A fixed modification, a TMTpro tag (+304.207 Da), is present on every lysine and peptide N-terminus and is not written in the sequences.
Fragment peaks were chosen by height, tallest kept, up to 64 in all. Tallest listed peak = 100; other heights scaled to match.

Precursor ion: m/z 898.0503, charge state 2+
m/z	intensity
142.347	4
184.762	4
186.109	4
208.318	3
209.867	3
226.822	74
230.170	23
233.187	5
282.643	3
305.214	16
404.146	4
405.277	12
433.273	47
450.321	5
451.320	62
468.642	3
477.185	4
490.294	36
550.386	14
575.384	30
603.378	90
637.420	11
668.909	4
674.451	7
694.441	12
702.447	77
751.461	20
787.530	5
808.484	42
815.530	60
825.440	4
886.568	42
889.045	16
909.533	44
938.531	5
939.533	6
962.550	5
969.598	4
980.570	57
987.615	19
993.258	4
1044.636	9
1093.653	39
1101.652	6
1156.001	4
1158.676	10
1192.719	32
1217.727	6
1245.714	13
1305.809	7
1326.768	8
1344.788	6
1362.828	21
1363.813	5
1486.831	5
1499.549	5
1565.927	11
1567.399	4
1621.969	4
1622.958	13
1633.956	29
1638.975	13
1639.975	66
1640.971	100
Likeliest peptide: QGIVLATGGGSVK (confident)
Modified residues: only the fixed ones; Mass error: +0.0 ppm; Bond coverage: 12 of 12; Neutral mass: 1794.086 Da; Order not fixed by the main ion series: none
Fragment assignments:
- 305.214: whole tag
- 405.277: a1
- 433.273: b1
- 451.320: y1
- 490.294: b2
- 550.386: y2
- 575.384: a3
- 603.378: b3
- 637.420: y3
- 674.451: a4
- 694.441: y4
- 702.447: b4
- 751.461: y5
- 808.484: y6
- 815.530: b5
- 886.568: b6
- 889.045: prec-H2O 2+
- 909.533: y7
- 962.550: y8-H2O
- 969.598: b7-H2O
- 980.570: y8
- 987.615: b7
- 1044.636: b8
- 1093.653: y9
- 1101.652: b9
- 1158.676: b10
- 1192.719: y10
- 1245.714: b11
- 1305.809: y11
- 1326.768: b12-H2O
- 1344.788: b12
- 1362.828: y12

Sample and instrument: Proteins were proteolysed with trypsin. Data acquired on Orbitrap Fusion Lumos.